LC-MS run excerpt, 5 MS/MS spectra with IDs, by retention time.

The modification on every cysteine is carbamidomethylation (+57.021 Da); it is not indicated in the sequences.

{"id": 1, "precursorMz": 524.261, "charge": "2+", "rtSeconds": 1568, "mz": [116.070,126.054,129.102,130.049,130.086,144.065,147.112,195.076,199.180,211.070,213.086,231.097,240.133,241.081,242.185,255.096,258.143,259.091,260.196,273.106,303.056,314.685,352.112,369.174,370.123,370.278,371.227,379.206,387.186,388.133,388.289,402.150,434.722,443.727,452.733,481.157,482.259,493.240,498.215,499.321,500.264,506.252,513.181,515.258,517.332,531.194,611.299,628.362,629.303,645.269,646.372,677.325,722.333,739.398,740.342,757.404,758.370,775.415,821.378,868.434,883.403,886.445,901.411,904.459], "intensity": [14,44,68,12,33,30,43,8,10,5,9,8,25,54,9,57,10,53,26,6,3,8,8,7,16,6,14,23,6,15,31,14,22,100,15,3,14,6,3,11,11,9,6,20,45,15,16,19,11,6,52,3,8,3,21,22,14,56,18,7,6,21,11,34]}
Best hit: (ac)-TEEEEKIK
Estimated confidence: high
Elemental formula: C44H74N10O19; Intensity explained: 79%; Backbone bonds with an ion: 7 of 7; Protein: Ubiquitin carboxyl-terminal hydrolase isozyme L3 (UCHL3, P15374)
Peaks accounted for:
m/z 147.11: y1
m/z 260.20: y2
m/z 388.29: y3
m/z 517.33: y4
m/z 646.37: y5
m/z 775.42: y6
m/z 904.46: y7
m/z 452.73: y7 2+
m/z 144.07: b1
m/z 273.11: b2
m/z 402.15: b3
m/z 531.19: b4
m/z 901.41: b7
m/z 129.10: y1-H2O
m/z 130.09: y1-NH3
m/z 242.19: y2-H2O
m/z 370.28: y3-H2O
m/z 499.32: y4-H2O
m/z 628.36: y5-H2O
m/z 314.69: y5-H2O 2+
m/z 757.40: y6-H2O
m/z 379.21: y6-H2O 2+
m/z 886.45: y7-H2O
m/z 443.73: y7-H2O 2+
m/z 255.10: b2-H2O
m/z 513.18: b4-H2O
m/z 883.40: b7-H2O
m/z 116.07: a1
m/z 515.26: precursor-H2O 2+
m/z 231.10: int(EE-CO)
m/z 240.13: int(EK-H2O)
m/z 241.08: int(EE-H2O)
m/z 258.14: int(EK)
m/z 259.09: int(EE)
m/z 369.17: int(EEK-H2O)
m/z 370.12: int(EEE-H2O)
m/z 371.23: int(EKI)
m/z 387.19: int(EEK)
m/z 388.13: int(EEE)

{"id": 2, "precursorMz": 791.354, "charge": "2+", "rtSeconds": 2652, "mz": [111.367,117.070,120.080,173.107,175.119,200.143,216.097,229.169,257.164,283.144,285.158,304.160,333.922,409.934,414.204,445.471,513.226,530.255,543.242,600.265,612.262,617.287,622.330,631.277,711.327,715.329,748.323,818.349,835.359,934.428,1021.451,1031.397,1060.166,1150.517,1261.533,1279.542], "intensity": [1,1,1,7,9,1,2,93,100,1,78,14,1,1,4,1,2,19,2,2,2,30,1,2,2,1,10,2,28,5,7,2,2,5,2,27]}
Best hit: (ac)-FLEESVSMSPEER
Estimated confidence: high
Elemental formula: C67H104N16O26S; Intensity explained: 51%; Backbone bonds with an ion: 9 of 12; Protein: Ubiquitin carboxyl-terminal hydrolase isozyme L3 (UCHL3, P15374)
Peaks accounted for:
m/z 175.12: y1
m/z 304.16: y2
m/z 530.26: y4
m/z 617.29: y5
m/z 748.32: y6
m/z 835.36: y7
m/z 934.43: y8
m/z 1021.45: y9
m/z 1279.54: y11
m/z 513.23: y4-NH3
m/z 600.27: y5-NH3
m/z 1261.53: y11-H2O
m/z 631.28: y11-H2O 2+
m/z 285.16: b2-H2O
m/z 414.20: b3-H2O
m/z 543.24: b4-H2O
m/z 120.08: imm F

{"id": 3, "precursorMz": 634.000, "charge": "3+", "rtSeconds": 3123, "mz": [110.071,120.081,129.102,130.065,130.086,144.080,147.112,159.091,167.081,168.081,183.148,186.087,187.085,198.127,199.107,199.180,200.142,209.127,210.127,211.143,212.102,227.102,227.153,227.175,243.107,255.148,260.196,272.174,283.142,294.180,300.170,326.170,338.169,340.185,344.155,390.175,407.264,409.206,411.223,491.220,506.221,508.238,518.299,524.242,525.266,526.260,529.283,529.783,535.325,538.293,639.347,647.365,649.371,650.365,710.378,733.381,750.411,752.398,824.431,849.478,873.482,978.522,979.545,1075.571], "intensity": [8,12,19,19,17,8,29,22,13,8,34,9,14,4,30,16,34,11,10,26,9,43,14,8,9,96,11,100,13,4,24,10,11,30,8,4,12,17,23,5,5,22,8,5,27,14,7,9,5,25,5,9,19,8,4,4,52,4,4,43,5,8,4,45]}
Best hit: WLPLEANPEVTNQFLK via the M+1 peak
Estimated confidence: fairly high
Alternative assignments: WLPLEAN(deam)PEVTNQFLK (very low)
The extra dalton could be deamidation or an isotope peak.
Elemental formula: C89H135N21O25; Intensity explained: 66%; Backbone bonds with an ion: 12 of 15; Protein: Ubiquitin carboxyl-terminal hydrolase isozyme L3 (UCHL3, P15374)
Peaks accounted for, taking the likeliest candidate:
m/z 147.11: y1
m/z 260.20: y2
m/z 407.26: y3
m/z 535.33: y4
m/z 649.37: y5
m/z 750.41: y6
m/z 849.48: y7
m/z 978.52: y8
m/z 1075.57: y9
m/z 538.29: y9 2+
m/z 300.17: b2
m/z 639.35: b5
m/z 710.38: b6
m/z 824.43: b7
m/z 129.10: y1-H2O
m/z 130.09: y1-NH3
m/z 518.30: y4-NH3
m/z 733.38: y6-NH3
m/z 529.28: y9-H2O 2+
m/z 529.78: y9-NH3 2+
m/z 272.17: a2
m/z 183.15: int(LP-CO)
m/z 186.09: int(AN)
m/z 199.11: int(PE-CO)
m/z 211.14: int(LP)
m/z 212.10: int(NP)
m/z 227.10: int(PE)
m/z 243.11: int(NQ)
m/z 326.17: int(PEV)
m/z 340.19: int(PLE)
m/z 344.16: int(TNQ)
m/z 390.18: int(NQF)
m/z 411.22: int(PLEA)
m/z 491.22: int(TNQF)
m/z 525.27: int(PLEAN)
m/z 120.08: imm F
m/z 159.09: imm W

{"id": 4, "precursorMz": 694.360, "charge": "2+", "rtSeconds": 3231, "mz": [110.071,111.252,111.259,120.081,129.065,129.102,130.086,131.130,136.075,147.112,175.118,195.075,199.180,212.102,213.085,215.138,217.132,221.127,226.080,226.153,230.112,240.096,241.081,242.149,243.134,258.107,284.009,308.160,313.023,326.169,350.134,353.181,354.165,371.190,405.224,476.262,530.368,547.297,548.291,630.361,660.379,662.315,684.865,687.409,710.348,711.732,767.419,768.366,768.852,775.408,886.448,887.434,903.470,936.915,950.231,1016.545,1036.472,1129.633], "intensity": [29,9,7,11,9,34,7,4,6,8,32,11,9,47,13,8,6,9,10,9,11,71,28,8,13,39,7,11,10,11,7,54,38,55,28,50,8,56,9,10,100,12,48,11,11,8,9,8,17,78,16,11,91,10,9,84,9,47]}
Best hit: QEIIQDLAAMVR via the M+1 peak
Estimated confidence: fairly high
Elemental formula: C59H103N17O19S; Intensity explained: 69%; Backbone bonds with an ion: 9 of 11; Protein: Protein argonaute-2 (AGO2, Q9UKV8)
Peaks accounted for:
m/z 175.12: y1
m/z 405.22: y3
m/z 476.26: y4
m/z 547.30: y5
m/z 660.38: y6
m/z 775.41: y7
m/z 903.47: y8
m/z 1016.55: y9
m/z 1129.63: y10
m/z 258.11: b2
m/z 371.19: b3
m/z 886.45: y8-NH3
m/z 240.10: b2-H2O
m/z 241.08: b2-NH3
m/z 353.18: b3-H2O
m/z 354.17: b3-NH3
m/z 230.11: a2
m/z 684.87: precursor-H2O 2+
m/z 215.14: int(EI-CO)
m/z 242.15: int(IQ)
m/z 243.13: int(EI)

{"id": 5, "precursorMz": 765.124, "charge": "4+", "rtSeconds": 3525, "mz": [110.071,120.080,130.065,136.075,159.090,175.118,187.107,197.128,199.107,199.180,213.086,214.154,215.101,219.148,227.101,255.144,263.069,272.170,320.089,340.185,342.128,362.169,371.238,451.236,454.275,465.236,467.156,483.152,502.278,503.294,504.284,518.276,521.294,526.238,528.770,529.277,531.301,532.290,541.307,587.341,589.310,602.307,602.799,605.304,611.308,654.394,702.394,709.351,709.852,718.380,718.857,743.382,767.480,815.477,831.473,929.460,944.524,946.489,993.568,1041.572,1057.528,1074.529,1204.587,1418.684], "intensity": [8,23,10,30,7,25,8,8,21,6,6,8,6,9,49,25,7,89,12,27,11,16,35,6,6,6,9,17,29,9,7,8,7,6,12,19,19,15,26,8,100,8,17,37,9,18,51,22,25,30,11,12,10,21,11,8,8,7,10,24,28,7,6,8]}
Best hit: QLGLHPNWQFVDVYGM(ox)DPELLSMVPR
Estimated confidence: fairly high
Elemental formula: C139H209N35O39S2; Intensity explained: 75%; Backbone bonds with an ion: 11 of 25; Protein: Ubiquitin carboxyl-terminal hydrolase isozyme L3 (UCHL3, P15374)
Peaks accounted for:
m/z 175.12: y1
m/z 272.17: y2
m/z 371.24: y3
m/z 502.28: y4
m/z 589.31: y5
m/z 702.39: y6
m/z 815.48: y7
m/z 944.52: y8
m/z 1041.57: y9
m/z 521.29: y9 2+
m/z 946.49: b8
m/z 611.31: b10 2+
m/z 255.14: y2-NH3
m/z 531.30: b5-H2O
m/z 532.29: b5-NH3
m/z 743.38: b7-NH3
m/z 929.46: b8-NH3
m/z 465.24: b8-NH3 2+
m/z 528.77: b9-H2O 2+
m/z 1204.59: b10-NH3
m/z 602.31: b10-H2O 2+
m/z 602.80: b10-NH3 2+
m/z 1418.68: b12-NH3
m/z 709.35: b12-H2O 2+
m/z 214.15: a2
m/z 187.11: int(VD-CO)
m/z 197.13: int(VP)
m/z 199.11: int(PE-CO)
m/z 213.09: int(DP)
m/z 215.10: int(VD)
m/z 227.10: int(PE)
m/z 263.07: int(M(ox)D)
m/z 320.09: int(GM(ox)D)
m/z 340.19: int(PEL)
m/z 342.13: int(DPE)
m/z 362.17: int(FVD)
m/z 483.15: int(YGM(ox)D)
m/z 526.24: int(PNWQ)
m/z 110.07: imm H
m/z 120.08: imm F
m/z 136.08: imm Y
m/z 159.09: imm W
m/z 709.85: b12-H2O 2+ M+1

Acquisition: organism=Homo sapiens. Digestion of the proteins employed trypsin. Fragmentation by HCD.